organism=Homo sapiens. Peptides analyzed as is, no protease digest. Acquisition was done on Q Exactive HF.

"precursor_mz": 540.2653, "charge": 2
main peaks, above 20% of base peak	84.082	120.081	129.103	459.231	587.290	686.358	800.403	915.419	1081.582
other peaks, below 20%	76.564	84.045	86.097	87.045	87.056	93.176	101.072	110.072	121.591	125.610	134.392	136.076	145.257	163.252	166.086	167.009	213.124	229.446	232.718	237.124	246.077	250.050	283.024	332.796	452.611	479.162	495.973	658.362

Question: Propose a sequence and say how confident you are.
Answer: SRSQQVNNF, firm

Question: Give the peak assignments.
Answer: {"84.045": "imm(Q-NH3)", "87.056": "imm(N)", "101.072": "imm(Q)", "120.081": "imm(F)", "166.086": "y1", "459.231": "b4", "587.290": "b5", "658.362": "a6", "686.358": "b6", "800.403": "b7"}

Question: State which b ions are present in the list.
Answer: b4, b5, b6 and b7.